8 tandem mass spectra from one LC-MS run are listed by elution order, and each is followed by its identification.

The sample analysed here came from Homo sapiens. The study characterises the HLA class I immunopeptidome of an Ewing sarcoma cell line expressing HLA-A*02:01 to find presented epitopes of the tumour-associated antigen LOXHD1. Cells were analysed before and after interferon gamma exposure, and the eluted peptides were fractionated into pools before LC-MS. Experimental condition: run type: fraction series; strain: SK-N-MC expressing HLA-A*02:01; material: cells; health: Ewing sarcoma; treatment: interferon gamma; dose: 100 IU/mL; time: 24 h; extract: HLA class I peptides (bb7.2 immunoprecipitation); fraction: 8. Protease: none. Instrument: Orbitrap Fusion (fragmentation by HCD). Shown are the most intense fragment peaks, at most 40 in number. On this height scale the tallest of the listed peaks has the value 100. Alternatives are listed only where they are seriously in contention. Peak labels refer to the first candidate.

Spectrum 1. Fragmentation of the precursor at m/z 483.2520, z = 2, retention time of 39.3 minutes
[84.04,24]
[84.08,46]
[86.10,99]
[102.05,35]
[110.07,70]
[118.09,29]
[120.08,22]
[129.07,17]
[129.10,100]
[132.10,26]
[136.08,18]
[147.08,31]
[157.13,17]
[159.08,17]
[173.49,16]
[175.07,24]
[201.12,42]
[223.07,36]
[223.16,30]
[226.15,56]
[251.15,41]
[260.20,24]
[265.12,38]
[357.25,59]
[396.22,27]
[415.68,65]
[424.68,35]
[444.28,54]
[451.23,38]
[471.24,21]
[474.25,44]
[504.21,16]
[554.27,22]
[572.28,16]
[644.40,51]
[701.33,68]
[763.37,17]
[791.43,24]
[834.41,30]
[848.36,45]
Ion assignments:
132.10	y1 +L
260.20	y2 +K
357.25	y3 +P
444.28	y4 +S
644.40	y6 +SL
791.43	y7 +M[Oxidation]
396.22	y7 2+
175.07	b2 +SS
834.41	b8
504.21	b5-H2O
147.08	a2
474.25	prec-H2O 2+
84.08	imm. K-NH3
86.10	imm. L/I
Candidates, best first:
1. SSM[Oxidation]SLSPKL - 0.99
Share of listed intensity explained: 37%
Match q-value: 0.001
From protein: T-box transcription factor TBX3 (TBX3, O15119)
Species: Homo sapiens
Order not shown by the fragments: S4-L5

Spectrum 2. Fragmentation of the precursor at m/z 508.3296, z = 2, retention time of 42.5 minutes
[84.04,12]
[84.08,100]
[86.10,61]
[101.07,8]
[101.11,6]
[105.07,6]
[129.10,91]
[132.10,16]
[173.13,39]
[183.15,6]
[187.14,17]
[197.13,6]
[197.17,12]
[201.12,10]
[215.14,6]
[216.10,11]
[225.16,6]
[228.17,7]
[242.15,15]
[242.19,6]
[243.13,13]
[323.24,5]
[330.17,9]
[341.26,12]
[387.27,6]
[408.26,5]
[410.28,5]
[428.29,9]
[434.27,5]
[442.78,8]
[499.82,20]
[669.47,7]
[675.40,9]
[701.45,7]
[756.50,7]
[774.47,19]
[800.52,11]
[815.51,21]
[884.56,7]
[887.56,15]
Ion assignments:
132.10	y1 +L
675.40	y6
774.47	y7 +V
887.56	y8 +L
242.19	b2 +KL
341.26	b3 +V
669.47	b6 +KSI
756.50	b7 +S
884.56	b8 +Q
442.78	b8 2+
242.15	y2-H2O
243.13	y2-NH3
330.17	y3-NH3
225.16	b2-NH3
323.24	b3-H2O
434.27	b8-NH3 2+
101.11	a1
499.82	prec-NH3 2+
428.29	int LVKS
84.04	imm. Q-NH3
84.08	imm. K-NH3
86.10	imm. L/I
101.07	imm. Q
Candidates, best first:
1. KLVKSISQL - 0.98
Share of listed intensity explained: 58%
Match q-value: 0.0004
From protein: Signal transducer and activator of transcription 2 (STAT2, P52630)
Species: Homo sapiens
Order not shown by the fragments: K4-I6

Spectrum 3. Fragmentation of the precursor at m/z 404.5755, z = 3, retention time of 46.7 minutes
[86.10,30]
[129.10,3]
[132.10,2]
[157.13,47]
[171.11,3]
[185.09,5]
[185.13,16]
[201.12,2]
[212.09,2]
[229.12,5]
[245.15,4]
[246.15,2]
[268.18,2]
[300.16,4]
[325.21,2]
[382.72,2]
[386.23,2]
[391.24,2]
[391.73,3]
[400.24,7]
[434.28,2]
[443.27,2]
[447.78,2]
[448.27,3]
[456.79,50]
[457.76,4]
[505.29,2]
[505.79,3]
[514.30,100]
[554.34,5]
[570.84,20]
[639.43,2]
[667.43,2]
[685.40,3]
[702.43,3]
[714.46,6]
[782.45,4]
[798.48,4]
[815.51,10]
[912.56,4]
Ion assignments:
132.10	y1 +L
246.15	y2 +N
714.46	y6
815.51	y7 +T
912.56	y8 +P
456.79	y8 2+
514.30	y9 2+ +D
570.84	y10 2+ +L
185.13	b2 +AL
300.16	b3 +D
229.12	y2-NH3
798.48	y7-NH3
447.78	y8-H2O 2+
448.27	y8-NH3 2+
505.29	y9-H2O 2+
505.79	y9-NH3 2+
157.13	a2
554.34	int PTARK
667.43	int PTARKI
86.10	imm. L/I
Candidates, best first:
1. ALDPTARKINL - 0.99
Share of listed intensity explained: 84%
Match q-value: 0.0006
From protein: ATP-dependent RNA helicase DDX54 (DDX54, Q8TDD1)
Species: Homo sapiens
Order not shown by the fragments: A6-I9

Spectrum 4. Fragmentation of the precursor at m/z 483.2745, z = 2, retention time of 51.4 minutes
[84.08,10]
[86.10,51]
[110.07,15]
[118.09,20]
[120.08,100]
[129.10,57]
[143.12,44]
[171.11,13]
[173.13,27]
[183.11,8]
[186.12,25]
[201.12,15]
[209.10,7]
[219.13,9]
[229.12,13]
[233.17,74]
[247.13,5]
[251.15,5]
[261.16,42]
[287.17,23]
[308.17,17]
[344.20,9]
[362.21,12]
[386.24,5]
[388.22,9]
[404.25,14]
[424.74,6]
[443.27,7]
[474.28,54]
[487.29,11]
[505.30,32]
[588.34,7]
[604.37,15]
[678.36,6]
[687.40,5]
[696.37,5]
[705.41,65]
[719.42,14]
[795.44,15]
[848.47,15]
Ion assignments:
118.09	y1 +V
247.13	y2 +E
696.37	y6
795.44	y7 +V
171.11	b2 +GI
719.42	b7
848.47	b8 +E
424.74	b8 2+
229.12	y2-H2O
678.36	y6-H2O
143.12	a2
308.17	int VAH
86.10	imm. L/I
110.07	imm. H
Candidates, best first:
1. GIVAHIQEV - 0.99
Share of listed intensity explained: 27%
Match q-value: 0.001
From protein: Protein Daple (CCDC88C, Q9P219)
Species: Homo sapiens
Order not shown by the fragments: G1-I2, A4-Q7
Further peaks fit a co-eluting peptide: FLTVTGKTV (2+), giving y2 219.13, b2 261.16, b3 362.21, y4 404.25, y5 505.30, y6 604.37, y7 705.41

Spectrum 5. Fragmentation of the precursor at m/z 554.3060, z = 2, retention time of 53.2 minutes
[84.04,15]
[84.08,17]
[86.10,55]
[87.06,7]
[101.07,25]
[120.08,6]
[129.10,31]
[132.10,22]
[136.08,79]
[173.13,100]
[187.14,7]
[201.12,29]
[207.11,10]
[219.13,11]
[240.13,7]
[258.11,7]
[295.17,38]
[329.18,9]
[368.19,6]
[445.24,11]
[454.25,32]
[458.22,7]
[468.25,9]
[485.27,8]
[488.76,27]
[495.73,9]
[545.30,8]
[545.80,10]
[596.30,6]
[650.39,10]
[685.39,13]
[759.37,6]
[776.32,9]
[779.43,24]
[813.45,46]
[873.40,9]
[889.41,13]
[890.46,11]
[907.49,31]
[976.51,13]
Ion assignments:
132.10	y1 +L
295.17	y2 +Y
650.39	y5 +KVQ
779.43	y6 +E
907.49	y7 +Q
454.25	y7 2+
201.12	b2 +SL
329.18	b3 +Q
458.22	b4 +E
685.39	b6 +KV
813.45	b7 +Q
976.51	b8 +Y
488.76	b8 2+
890.46	y7-NH3
445.24	y7-H2O 2+
173.13	a2
545.30	prec-H2O 2+
545.80	prec-NH3 2+
258.11	int QE
485.27	int QEKV
84.04	imm. E-H2O
84.08	imm. K-NH3
86.10	imm. L/I
101.07	imm. Q
136.08	imm. Y
Candidates, best first:
1. SLQEKVQYL - 0.99
Share of listed intensity explained: 82%
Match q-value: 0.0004
From protein: Ecotropic viral integration site 5 protein homolog (EVI5, O60447)
Species: Homo sapiens
Order not shown by the fragments: S1-L2, K5-V6

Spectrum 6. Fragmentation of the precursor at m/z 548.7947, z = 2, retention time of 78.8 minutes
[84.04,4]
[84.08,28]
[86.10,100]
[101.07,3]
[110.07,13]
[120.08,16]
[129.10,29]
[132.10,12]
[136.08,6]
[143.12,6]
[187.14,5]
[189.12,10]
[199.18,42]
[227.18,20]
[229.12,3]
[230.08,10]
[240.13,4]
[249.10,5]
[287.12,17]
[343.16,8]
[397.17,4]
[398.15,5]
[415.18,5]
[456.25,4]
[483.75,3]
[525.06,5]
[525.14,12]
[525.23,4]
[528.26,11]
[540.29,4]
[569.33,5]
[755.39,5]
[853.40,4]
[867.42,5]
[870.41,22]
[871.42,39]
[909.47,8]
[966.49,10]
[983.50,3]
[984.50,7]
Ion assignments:
287.12	y2 +HM
415.18	y3 +Q
528.26	y4 +I
755.39	y6 +NI
870.41	y7 +D
983.50	y8 +L
227.18	b2 +LL
456.25	b4 +DN
569.33	b5 +I
397.17	y3-H2O
398.15	y3-NH3
199.18	a2
540.29	prec-NH3 2+
229.12	int LD
230.08	int DN
343.16	int LDN
84.04	imm. Q-NH3
86.10	imm. L/I
101.07	imm. Q
110.07	imm. H
Candidates, best first:
1. LLDNIIQHM - 0.99
Share of listed intensity explained: 57%
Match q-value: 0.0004
From protein: E3 SUMO-protein ligase KIAA1586 (KIAA1586, Q9HCI6)
Species: Homo sapiens
Order not shown by the fragments: H8-M9

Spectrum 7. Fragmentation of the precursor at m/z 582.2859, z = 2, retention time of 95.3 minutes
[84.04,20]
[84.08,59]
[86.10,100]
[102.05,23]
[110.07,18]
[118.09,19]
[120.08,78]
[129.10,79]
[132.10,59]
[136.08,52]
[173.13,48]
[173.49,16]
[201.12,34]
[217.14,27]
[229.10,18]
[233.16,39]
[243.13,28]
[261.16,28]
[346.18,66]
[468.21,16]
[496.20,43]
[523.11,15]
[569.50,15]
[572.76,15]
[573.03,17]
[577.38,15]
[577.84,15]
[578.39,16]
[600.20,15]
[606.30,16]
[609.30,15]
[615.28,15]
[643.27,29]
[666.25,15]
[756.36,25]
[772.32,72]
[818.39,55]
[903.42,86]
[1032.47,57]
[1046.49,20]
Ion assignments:
118.09	y1 +V
346.18	y3 +PM
606.30	y5 +PY
201.12	b2 +SL
818.39	b7
1046.49	b9 +PM
173.13	a2
84.04	imm. E-H2O
86.10	imm. L/I
102.05	imm. E
136.08	imm. Y
Candidates, best first:
1. SLLEDPYPMV - 0.85
2. FIPPDGEFEL - 0.10
Share of listed intensity explained: 32%
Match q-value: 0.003
From protein: Condensin-2 complex subunit G2 (NCAPG2, Q86XI2)
Species: Homo sapiens
Order not shown by the fragments: S1-L2, L3-D5, P6-Y7, P8-M9

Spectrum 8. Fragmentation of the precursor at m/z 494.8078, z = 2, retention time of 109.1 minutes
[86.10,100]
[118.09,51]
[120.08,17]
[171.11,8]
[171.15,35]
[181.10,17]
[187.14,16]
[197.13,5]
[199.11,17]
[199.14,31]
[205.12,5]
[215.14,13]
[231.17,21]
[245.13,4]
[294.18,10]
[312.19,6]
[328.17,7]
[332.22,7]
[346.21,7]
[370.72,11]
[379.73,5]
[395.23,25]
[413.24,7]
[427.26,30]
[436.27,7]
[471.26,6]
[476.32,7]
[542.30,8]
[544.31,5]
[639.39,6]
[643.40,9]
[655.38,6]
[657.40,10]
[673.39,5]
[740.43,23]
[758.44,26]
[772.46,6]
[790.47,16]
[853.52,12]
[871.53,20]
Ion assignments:
118.09	y1 +V
231.17	y2 +L
332.22	y3 +T
643.40	y6 +PTI
790.47	y7 +F
199.14	b2 +VV
346.21	b3 +F
544.31	b5 +PT
657.40	b6 +I
758.44	b7 +T
871.53	b8 +L
772.46	y7-H2O
639.39	b6-H2O
740.43	b7-H2O
853.52	b8-H2O
171.15	a2
171.11	int PT-CO
181.10	int PT-H2O
187.14	int TI-CO
197.13	int TI-H2O
199.11	int PT
215.14	int TI
245.13	int FP
294.18	int PTI-H2O
312.19	int PTI
413.24	int PTIT
86.10	imm. L/I
120.08	imm. F
Candidates, best first:
1. VVFPTITLV - 0.99
Share of listed intensity explained: 81%
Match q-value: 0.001
From protein: Transmembrane protein 104 (TMEM104, Q8NE00)
Species: Homo sapiens
Order not shown by the fragments: P4-T5